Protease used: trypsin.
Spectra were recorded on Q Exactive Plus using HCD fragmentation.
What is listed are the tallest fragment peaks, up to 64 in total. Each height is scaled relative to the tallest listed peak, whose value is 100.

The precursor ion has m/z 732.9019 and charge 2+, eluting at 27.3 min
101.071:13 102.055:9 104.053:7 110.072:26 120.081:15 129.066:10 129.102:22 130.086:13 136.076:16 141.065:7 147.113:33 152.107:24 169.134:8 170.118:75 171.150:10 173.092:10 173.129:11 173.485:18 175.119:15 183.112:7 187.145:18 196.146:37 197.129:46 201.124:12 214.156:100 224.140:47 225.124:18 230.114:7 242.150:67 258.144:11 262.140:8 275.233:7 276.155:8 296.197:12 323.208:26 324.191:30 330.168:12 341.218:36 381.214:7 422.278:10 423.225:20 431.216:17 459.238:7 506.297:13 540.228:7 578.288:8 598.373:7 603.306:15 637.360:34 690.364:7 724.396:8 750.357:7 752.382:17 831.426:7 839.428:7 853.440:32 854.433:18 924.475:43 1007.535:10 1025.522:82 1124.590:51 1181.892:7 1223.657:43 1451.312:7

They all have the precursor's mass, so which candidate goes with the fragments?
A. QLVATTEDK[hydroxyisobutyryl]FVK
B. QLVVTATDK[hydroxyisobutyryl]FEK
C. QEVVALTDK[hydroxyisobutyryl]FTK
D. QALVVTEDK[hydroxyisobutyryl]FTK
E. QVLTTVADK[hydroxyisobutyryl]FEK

Selected: B, QLVVTATDK[hydroxyisobutyryl]FEK.

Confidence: 90%
Fragment assignments: 101.071 a1, 102.055 imm. E, 120.081 imm. F, 129.102 y1-H2O, 130.086 y1-NH3, 147.113 y1, 173.092 int(TA), 173.129 int(VT-CO), 183.112 int(VT-H2O), 201.124 int(VT), 214.156 a2, 224.140 b2-H2O, 225.124 b2-NH3, 242.150 b2, 258.144 y2-H2O, 276.155 y2, 323.208 b3-H2O, 324.191 b3-NH3, 330.168 int(DK[hydroxyisobutyryl]), 341.218 b3, 422.278 b4-H2O, 423.225 y3, 431.216 int(TDK[hydroxyisobutyryl]), 578.288 int(TDK[hydroxyisobutyryl]F), 637.360 y4, 724.396 precursor-NH3++, 752.382 y5, 853.440 y6, 924.475 y7, 1025.522 y8, 1124.590 y9, 1223.657 y10